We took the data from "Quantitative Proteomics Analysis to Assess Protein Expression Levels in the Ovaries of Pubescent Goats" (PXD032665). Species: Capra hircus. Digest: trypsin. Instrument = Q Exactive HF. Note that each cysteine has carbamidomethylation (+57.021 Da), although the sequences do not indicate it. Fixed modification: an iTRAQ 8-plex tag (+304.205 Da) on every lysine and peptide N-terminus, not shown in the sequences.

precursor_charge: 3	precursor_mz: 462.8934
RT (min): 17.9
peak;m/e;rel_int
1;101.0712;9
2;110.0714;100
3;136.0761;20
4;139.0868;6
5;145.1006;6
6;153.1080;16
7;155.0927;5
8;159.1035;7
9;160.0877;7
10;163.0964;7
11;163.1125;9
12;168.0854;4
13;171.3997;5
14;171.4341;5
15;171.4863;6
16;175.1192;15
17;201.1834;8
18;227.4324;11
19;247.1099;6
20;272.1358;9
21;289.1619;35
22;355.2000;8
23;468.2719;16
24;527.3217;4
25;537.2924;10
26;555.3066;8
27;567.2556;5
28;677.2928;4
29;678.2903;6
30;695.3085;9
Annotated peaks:
mz,ion
110.07,immonium H
289.16,y2
136.08,immonium Y
468.27,b1
175.12,y1
537.29,b2-H2O
695.31,y5
272.14,y2-NH3
101.07,immonium Q
555.31,b2
678.29,y5-NH3
567.26,y4
677.29,y5-H2O
Top hit: YSHQYDNR (99%)
PTMs: only the fixed ones
Molecular formula: C53[13C]7H87N18[15N]O19
Calculated mass: 1385.6631 Da
Precursor error: -3.4 ppm
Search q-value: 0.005
Residues whose order the peaks leave open: Y5-D6